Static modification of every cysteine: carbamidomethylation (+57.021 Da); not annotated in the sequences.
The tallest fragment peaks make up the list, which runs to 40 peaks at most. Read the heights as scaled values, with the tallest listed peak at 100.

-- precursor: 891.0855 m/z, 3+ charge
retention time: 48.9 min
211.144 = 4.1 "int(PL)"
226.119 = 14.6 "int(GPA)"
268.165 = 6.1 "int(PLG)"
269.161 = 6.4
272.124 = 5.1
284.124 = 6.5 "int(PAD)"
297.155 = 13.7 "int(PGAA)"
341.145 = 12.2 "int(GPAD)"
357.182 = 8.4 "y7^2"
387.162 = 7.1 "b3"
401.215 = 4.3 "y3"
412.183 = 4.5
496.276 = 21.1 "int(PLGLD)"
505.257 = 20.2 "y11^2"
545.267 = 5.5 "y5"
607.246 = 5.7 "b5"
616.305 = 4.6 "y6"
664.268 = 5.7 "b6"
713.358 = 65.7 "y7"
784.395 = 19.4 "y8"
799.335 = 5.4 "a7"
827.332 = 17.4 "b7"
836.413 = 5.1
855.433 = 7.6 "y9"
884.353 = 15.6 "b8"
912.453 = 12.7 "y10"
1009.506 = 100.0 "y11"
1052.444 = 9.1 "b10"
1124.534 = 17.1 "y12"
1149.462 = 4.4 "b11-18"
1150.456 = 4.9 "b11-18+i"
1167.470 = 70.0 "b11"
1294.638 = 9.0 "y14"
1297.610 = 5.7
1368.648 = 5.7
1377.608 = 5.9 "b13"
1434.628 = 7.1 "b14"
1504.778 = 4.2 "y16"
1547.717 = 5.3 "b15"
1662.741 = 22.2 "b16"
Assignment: RDDGYGYGPADPLGLDPGAAPAGSPER [very strong, 99%]
Formula: C115H171N33O41
Calculated monoisotopic mass: 2670.2310 Da
Precursor mass error: +1.4 ppm
Share of listed intensity explained: 94%
Bond coverage: 18 of 26
Stretches of unproven order: R1-D3, G4-Y5, P9-A10, P12-L13, G23-S24, P25-R27

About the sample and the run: The sample was prepared from Frankia alni ACN14a. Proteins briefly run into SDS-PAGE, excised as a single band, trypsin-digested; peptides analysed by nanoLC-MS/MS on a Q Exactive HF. Recorded for this sample: strain: ACN14a. The proteins were cleaved with trypsin.